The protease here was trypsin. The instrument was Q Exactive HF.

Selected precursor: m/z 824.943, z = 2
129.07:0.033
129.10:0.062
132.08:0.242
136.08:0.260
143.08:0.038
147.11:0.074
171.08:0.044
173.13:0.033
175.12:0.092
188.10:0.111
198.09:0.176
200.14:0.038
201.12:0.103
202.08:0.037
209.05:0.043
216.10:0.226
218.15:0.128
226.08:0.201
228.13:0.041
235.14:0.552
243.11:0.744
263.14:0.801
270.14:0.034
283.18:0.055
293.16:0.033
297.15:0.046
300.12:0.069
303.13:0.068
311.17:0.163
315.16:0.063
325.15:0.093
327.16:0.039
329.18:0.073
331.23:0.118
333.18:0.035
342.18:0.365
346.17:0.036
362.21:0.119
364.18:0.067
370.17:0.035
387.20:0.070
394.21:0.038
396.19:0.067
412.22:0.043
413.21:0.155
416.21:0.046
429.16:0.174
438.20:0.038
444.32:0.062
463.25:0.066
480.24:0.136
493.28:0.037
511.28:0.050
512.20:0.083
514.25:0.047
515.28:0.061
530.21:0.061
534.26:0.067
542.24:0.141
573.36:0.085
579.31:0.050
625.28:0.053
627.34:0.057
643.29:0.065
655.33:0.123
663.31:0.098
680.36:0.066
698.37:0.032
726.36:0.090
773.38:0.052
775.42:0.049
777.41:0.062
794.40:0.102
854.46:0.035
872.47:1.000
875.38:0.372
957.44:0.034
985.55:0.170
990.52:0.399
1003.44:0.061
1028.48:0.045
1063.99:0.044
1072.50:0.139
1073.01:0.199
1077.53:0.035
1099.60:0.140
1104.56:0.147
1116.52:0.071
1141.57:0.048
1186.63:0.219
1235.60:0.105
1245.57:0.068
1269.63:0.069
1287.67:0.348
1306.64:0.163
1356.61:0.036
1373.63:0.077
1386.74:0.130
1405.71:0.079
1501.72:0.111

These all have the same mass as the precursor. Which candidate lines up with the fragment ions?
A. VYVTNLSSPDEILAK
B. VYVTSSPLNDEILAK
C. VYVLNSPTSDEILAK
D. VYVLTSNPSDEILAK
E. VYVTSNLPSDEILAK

Selected: E, VYVTSNLPSDEILAK.

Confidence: almost certain
Annotation:
129.10: y1-H2O+
136.08: imm. Y
147.11: y1+
200.14: y2-H2O+
201.12: y2-NH3+
218.15: y2+
235.14: a2+
263.14: b2+
297.15: internal SNL-H2O
300.12: internal PSD
303.13: internal TSN
315.16: internal SNL
331.23: y3+
346.17: internal YVT-H2O
362.21: b3+
364.18: internal YVT
412.22: internal SNLP
416.21: internal TSNL
429.16: internal PSDE
444.32: y4+
463.25: b4+
493.28: y9++
542.24: internal PSDEI
573.36: y5+
655.33: internal PSDEIL
775.42: y7+
777.41: b7+
854.46: y8-H2O+
872.47: y8+
985.55: y9+
1099.60: y10+
1186.63: y11+
1287.67: y12+
1386.74: y13+